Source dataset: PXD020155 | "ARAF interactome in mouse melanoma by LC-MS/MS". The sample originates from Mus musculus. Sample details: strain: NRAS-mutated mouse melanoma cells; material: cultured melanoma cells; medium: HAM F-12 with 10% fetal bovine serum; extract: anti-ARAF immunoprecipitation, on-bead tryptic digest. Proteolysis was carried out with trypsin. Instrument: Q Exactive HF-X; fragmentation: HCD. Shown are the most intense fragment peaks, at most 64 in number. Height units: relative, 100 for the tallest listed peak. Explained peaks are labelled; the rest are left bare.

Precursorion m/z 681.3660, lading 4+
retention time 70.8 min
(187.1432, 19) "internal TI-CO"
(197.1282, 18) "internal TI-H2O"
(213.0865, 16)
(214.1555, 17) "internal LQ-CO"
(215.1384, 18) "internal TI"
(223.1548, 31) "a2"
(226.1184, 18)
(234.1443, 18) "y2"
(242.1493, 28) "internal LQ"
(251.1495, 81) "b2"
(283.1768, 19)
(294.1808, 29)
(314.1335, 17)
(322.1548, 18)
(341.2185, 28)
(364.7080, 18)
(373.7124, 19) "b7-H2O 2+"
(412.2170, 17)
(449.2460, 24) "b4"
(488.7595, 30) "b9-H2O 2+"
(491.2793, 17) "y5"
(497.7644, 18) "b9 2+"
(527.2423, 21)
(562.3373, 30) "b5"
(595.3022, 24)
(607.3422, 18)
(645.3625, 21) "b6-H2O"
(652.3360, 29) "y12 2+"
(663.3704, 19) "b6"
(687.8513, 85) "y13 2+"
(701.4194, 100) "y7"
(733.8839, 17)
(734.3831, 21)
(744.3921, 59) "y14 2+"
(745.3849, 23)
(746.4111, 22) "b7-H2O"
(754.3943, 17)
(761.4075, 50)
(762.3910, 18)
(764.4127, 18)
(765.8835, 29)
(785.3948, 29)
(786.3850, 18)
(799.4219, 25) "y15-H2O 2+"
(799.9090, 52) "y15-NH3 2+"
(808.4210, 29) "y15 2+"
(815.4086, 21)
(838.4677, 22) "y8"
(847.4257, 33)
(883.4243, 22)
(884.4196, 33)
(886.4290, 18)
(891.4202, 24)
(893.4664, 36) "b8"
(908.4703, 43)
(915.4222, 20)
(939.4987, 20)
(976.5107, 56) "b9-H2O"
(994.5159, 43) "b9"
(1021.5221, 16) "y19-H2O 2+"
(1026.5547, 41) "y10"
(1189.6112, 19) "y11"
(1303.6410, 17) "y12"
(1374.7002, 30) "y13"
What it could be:
1) HLPTITTETLQLANYSTHPIGSLSK (very high)
Bond coverage: 16 of 24
Organism: Mus musculus
Precursor neutral mass: 2721.435 Da